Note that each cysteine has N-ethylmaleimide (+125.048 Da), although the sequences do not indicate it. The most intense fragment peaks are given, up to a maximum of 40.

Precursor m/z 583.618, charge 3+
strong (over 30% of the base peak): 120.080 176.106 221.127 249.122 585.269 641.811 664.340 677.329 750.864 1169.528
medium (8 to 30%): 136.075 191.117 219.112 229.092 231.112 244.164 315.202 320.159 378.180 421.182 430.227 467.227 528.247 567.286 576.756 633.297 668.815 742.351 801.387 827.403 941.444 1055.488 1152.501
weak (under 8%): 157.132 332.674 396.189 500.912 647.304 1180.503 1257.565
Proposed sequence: FTFAINNNYPHDAPK
Probability correct: 99%
Mods: none | Calculated monoisotopic mass: 1747.8318 Da | Backbone bonds with an ion: 13 of 14 | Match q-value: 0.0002
Fragment matches: 120.080 = immonium F, 136.075 = immonium Y, 191.117 = internal FA-CO, 219.112 = internal FA, 221.127 = a2+, 229.092 = internal NN, 231.112 = b2-H2O+, 244.164 = y2+, 249.122 = b2+, 315.202 = y3+, 320.159 = internal TFA, 332.674 = y6++, 378.180 = b3-H2O+, 396.189 = b3+, 421.182 = internal PHDA, 430.227 = y4+, 467.227 = b4+, 500.912 = y13+++, 528.247 = y9++, 567.286 = y5+, 576.756 = y10-NH3++, 585.269 = y10++, 633.297 = y11-NH3++, 641.811 = y11++, 664.340 = y6+, 668.815 = y12-NH3++, 677.329 = y12++, 742.351 = y13-NH3++, 750.864 = y13++, 801.387 = y14++, 827.403 = y7+, 941.444 = y8+, 1055.488 = y9+, 1152.501 = y10-NH3+, 1169.528 = y10+

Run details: The study covers Yarrowia lipolytica and Rhodotorula toruloides. Experimental condition: strain: IFO0880; material: cells; method: label-free data-dependent acquisition, Orbitrap Fusion Lumos. Protease for the digest: trypsin. MS2 fragmentation method: HCD.